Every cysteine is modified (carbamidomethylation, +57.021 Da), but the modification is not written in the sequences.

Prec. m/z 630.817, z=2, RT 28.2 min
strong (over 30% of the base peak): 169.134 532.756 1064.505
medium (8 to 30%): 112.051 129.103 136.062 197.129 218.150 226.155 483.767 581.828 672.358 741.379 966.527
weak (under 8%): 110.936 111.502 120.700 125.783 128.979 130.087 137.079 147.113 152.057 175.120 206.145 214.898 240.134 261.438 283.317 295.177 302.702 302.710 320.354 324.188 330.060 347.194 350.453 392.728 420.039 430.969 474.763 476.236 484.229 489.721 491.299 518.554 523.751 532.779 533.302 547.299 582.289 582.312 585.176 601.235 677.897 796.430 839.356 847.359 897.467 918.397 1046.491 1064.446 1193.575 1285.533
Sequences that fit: {"PVPKS[Phospho]PVEEAK": "confident"}
Formula: C53H90N13O20P; Explained intensity: 75%; Cleavages seen: 9 of 10; Source protein: Neurofilament medium polypeptide (NEFM, P07197); Residues the ladder does not order: P6-V7
Ion assignments: 532.76 (y(9)++), 169.13 (a(2)+), 1064.51 (y(9)+), 483.77 (y(9)-H3PO4++), 966.53 (y(9)-H3PO4+), 197.13 (b(2)+), 129.10 (y(1)-H2O+), 672.36 (y(6)+), 226.16 (internal PK), 581.83 (precursor-H3PO4++), 741.38 (y(7)-H3PO4+), 218.15 (y(2)+), 839.36 (y(7)+), 147.11 (y(1)+), 582.29 (y(10)++), 347.19 (y(3)+), 476.24 (y(4)+), 130.09 (y(1)-NH3+), 484.23 (y(8)++), 1046.49 (y(9)-H2O+), 523.75 (y(9)-H2O++), 533.30 (y(10)-H3PO4++), 491.30 (b(5)-H3PO4+)

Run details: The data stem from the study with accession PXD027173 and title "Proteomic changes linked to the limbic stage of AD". Biological source: Homo sapiens. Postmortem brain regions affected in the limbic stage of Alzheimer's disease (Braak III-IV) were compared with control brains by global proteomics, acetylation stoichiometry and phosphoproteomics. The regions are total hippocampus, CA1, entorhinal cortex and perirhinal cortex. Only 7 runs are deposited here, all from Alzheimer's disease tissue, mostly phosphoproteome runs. Sample details: material: brain tissue, hippocampal formation; clinical group: Alzheimer's disease (Braak stage III-IV); extract: Fe(III)-IMAC phosphopeptide enrichment. The digesting enzyme was trypsin. Mass spectrometer Q Exactive HF, fragmentation HCD.